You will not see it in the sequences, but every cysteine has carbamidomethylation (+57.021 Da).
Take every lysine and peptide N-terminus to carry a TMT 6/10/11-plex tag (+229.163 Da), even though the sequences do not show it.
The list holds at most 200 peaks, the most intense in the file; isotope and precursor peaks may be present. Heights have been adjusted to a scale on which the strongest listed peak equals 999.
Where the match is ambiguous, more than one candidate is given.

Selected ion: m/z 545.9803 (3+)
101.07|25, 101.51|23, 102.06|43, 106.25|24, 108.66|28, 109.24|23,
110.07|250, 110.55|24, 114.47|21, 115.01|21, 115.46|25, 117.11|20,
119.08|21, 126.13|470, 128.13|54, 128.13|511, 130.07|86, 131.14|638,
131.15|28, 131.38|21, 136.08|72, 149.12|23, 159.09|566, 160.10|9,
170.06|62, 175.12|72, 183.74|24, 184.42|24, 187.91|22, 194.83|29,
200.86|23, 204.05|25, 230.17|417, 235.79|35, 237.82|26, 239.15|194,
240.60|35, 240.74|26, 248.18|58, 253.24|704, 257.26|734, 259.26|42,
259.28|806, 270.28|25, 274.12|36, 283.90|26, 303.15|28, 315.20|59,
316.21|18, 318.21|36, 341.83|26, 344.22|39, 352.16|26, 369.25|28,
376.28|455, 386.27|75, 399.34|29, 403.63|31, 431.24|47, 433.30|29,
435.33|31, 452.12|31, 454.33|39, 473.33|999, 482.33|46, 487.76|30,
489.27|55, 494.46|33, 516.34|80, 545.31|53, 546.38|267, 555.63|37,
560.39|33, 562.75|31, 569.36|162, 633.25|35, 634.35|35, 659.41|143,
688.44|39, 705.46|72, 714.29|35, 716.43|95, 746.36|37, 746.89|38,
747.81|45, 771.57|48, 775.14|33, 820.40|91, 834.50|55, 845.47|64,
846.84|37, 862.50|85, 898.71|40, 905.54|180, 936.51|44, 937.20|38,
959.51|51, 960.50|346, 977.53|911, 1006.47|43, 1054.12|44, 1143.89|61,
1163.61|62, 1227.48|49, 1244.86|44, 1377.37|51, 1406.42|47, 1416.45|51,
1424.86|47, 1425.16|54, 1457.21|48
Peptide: RISFEDWPK
Match probability: 99%
Close rivals: none close
Error: +0.3 ppm
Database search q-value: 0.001
Source protein: Prostaglandin-H2 D-isomerase / glutathione transferase (MGAL_10B073518, A0A8B6DIX4)
Location: 34-42
Precursor neutral mass: 1634.919 Da
Order not fixed by the main ion series: I2-E5
Explained peaks: 376.28 is y1, 473.33 is y2, 659.41 is y3, 386.27 is b1, 862.50 is b5, 977.53 is b6, 489.27 is b6^2+, 1163.61 is b7, 482.33 is b2-NH3, 569.36 is b3-NH3, 716.43 is b4-NH3, 845.47 is b5-NH3, 959.51 is b6-H2O, 960.50 is b6-NH3, 834.50 is a5, 102.06 is imm. E, 159.09 is imm. W, 230.17 is tag ion, 126.13 is reporter ion, 128.13 is reporter ion, 128.13 is reporter ion, 131.14 is reporter ion, 131.15 is reporter ion, 160.10 is imm. W iso1

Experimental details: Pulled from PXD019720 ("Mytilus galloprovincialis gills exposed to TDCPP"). Sample: Mytilus galloprovincialis. Sample details: run type: fraction series; material: gills; mixed conditions: control, solvent control (acetone) and TDCPP 10 µg/L at 7 and 28 days; extract: high pH reversed-phase peptide fraction; fraction: fraction 7. The sample was digested using trypsin. The peptides were measured on LTQ Orbitrap Elite.